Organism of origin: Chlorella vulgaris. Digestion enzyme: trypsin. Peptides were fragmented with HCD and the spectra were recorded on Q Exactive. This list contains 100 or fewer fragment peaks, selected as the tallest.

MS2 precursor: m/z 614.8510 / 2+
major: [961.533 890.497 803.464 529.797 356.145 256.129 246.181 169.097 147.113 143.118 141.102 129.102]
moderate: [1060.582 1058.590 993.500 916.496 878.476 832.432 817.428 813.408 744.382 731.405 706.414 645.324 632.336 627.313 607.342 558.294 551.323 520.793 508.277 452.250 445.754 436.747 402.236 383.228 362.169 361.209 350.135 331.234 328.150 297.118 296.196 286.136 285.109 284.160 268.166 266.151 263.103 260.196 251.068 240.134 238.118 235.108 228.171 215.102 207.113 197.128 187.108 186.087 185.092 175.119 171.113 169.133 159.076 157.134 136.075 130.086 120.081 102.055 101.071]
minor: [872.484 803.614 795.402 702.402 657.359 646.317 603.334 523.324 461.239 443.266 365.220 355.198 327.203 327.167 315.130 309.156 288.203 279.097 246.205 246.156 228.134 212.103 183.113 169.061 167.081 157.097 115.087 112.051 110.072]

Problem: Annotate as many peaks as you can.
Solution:
147.113,y1 +K
246.181,y2 +V
361.209,y3 +D
508.277,y4 +F
607.342,y5 +V
706.414,y6 +V
803.464,y7 +P
402.236,y7(2+)
890.497,y8 +S
445.754,y8(2+)
961.533,y9 +A
1058.590,y10 +P
529.797,y10(2+)
171.113,b2 +VA
268.166,b3 +P
129.102,y1-H2O
130.086,y1-NH3
228.171,y2-H2O
872.484,y8-H2O
436.747,y8-H2O(2+)
520.793,y10-H2O(2+)
143.118,a2
238.118,internal PAS-H2O
240.134,internal APA
256.129,internal PAS
266.151,internal SPV-H2O
284.160,internal SPV
296.196,internal PVV
327.167,internal APAS
355.198,internal ASPV
362.169,internal VFD
383.228,internal SPVV
443.266,internal PVVF
452.250,internal PASPV
461.239,internal VVFD
558.294,internal PVVFD
657.359,internal PVVFDV
120.081,imm. F

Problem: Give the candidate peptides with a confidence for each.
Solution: VAPASPVVFDVK [99%]
Another precursor seems to contribute: AYDFVSQEIR (2+), giving y1 175.119, b2 235.108, y2 288.203, b3 350.135, y5 632.336, y6 731.405, y7 878.476, y8 993.500